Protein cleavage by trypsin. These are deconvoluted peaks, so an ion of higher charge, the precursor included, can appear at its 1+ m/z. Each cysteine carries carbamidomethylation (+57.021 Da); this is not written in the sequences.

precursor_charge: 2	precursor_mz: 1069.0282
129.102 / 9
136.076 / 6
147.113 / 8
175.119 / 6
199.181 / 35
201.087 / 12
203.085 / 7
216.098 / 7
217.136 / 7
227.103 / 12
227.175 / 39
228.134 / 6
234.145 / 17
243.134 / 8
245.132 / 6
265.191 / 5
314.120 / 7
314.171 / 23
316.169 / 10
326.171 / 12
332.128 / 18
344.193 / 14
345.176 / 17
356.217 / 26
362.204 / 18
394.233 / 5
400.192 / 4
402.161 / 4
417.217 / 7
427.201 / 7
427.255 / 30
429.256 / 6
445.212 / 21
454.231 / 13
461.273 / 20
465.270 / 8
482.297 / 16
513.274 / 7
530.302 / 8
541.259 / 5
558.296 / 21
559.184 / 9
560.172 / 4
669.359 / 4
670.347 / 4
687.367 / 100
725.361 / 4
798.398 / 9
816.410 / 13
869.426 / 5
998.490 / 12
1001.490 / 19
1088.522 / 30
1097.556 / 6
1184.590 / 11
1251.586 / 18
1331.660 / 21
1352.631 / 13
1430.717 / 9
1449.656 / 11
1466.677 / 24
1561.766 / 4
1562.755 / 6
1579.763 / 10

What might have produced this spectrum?
LLEAMINTYSGQEPEVQSK (secure)

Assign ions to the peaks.
* 129.102 = y1-H2O
* 136.076 = Imm-Y
* 147.113 = y1
* 199.181 = a2
* 201.087 = internal-EA
* 203.085 = internal-AM
* 216.098 = internal-NT
* 217.136 = internal-MI-CO
* 227.103 = internal-EP
* 227.175 = b2
* 228.134 = internal-IN
* 234.145 = y2
* 243.134 = internal-LE
* 245.132 = internal-MI
* 314.120 = internal-EAM-H2O
* 314.171 = internal-LEA
* 316.169 = internal-AMI
* 326.171 = internal-PEV
* 332.128 = internal-EAM
* 344.193 = y3-H2O
* 345.176 = y3-NH3
* 356.217 = b3
* 362.204 = y3
* 402.161 = internal-SGQE
* 427.255 = b4
* 445.212 = internal-LEAM
* 454.231 = internal-PEVQ
* 461.273 = y4
* 530.302 = a5
* 541.259 = internal-PEVQS
* 558.296 = b5
* 669.359 = y6-H2O
* 670.347 = y6-NH3
* 687.367 = y6
* 798.398 = y7-H2O
* 816.410 = y7
* 1001.490 = y9
* 1088.522 = y10
* 1251.586 = y11
* 1352.631 = y12
* 1449.656 = y13-NH3
* 1466.677 = y13
* 1579.763 = y14

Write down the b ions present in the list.
b2, b3, b4 and b5.

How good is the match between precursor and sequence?
Theory gives m/z 1069.0277; the error is then +0.4 ppm.

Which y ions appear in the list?
y1, y2, y3, y4, y6, y7, y9, y10, y11, y12, y13 and y14.

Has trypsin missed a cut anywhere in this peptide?
Missed cleavages: none.